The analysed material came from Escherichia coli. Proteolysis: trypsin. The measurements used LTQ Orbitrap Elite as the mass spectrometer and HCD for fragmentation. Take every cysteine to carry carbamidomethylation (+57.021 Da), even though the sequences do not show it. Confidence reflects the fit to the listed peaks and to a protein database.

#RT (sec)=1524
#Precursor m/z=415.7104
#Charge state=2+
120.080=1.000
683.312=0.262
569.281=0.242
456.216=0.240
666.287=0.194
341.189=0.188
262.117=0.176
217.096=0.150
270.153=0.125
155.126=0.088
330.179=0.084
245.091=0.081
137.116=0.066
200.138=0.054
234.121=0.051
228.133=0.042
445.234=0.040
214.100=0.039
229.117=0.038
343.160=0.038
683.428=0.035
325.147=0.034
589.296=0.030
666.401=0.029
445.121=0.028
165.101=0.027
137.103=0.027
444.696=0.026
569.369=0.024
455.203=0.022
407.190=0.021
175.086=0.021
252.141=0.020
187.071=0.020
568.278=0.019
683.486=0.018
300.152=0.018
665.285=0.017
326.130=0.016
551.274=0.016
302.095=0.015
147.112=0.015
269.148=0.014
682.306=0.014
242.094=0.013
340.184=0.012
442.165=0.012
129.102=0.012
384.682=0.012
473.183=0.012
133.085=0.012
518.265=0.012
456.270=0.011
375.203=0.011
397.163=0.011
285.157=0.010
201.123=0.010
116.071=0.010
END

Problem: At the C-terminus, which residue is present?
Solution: That is lysine (K).

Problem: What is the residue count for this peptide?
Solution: The peptide has 7 residues.

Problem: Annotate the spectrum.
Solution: 120.080 [Imm-F], 137.116 [y1-H2O], 155.126 [y1], 187.071 [internal-DA], 200.138 [internal-NI-CO], 201.123 [internal-ID-CO], 228.133 [internal-NI], 229.117 [internal-ID], 234.121 [a2], 245.091 [b2-NH3], 252.141 [y2-H2O], 262.117 [b2], 270.153 [y2], 285.157 [y5++], 300.152 [internal-IDA], 302.095 [internal-DAD], 341.189 [y3], 343.160 [internal-NID], 375.203 [b3], 456.216 [y4]

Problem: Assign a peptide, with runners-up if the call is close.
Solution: FNIDADK[Label:13C(6)15N(2)]
Reliability: 99%

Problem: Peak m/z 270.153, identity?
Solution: The peak at m/z 270.153 is y2: the last 2 residues (DK), charge 1+.

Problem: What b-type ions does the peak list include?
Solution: b2 and b3.

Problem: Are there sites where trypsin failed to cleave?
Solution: None present.